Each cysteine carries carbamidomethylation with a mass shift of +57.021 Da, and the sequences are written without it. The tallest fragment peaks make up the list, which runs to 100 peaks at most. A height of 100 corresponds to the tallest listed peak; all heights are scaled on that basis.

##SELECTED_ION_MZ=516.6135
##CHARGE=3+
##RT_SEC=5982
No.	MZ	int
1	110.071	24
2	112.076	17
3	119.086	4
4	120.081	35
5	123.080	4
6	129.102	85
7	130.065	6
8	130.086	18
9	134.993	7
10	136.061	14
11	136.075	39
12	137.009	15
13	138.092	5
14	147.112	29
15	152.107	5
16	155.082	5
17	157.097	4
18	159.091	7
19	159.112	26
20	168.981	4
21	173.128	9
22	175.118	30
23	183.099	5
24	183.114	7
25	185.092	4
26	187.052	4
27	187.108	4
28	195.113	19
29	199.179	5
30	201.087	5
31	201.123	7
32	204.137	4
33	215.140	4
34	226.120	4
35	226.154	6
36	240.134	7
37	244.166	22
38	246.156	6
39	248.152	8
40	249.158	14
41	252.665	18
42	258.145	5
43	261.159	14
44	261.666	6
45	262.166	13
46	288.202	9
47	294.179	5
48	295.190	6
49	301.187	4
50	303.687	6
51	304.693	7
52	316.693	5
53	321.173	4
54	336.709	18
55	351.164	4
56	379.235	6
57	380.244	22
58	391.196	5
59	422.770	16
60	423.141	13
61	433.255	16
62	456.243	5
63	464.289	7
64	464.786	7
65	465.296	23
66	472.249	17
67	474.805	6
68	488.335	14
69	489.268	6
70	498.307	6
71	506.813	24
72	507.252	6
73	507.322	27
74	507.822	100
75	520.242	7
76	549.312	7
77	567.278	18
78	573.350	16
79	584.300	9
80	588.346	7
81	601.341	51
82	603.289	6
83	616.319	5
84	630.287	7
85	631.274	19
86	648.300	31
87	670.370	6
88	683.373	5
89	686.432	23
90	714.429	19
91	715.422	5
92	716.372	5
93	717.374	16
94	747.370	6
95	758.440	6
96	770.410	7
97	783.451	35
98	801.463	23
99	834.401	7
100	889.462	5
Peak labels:
y1 +K 147.112
y2 +P 244.166
y3 +M[Oxidation] 391.196
y4 +E 520.242
y5 +Q 648.300
y6 +V 747.370
y7 +S 834.401
b3 +YRL 433.255
b5 +PA 601.341
b6 +L 714.429
b7 +S 801.463
y1-18 129.102
y1-17 130.086
y2-18 226.154
y4-64 456.243
y5-64 584.300
y5-18 630.287
y5-17 631.274
y6-64 683.373
b7-18 783.451
a5 573.350
a6 686.432
immonium Y 136.075
Likeliest peptide: YRLPALSVQEM[Oxidation]PK - very high
Modified residues: oxidation on M11
Molecular formula: C69H114N18O20S
Mass error: +0.6 ppm
Backbone bonds with an ion: 9 of 12
Observed mass: 1546.819 Da
Order not fixed by the main ion series: Y1-L3, P4-A5

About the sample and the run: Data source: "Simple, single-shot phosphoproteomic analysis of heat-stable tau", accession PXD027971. Species in the dataset: Macaca mulatta and Rattus norvegicus. Sample conditions: material: dorsolateral prefrontal cortex; time: 15.5 years of age; age group: young; extract: heat-stable fraction, total lysate (unenriched). The peptides come from proteins digested with trypsin. Instrument used: Q Exactive.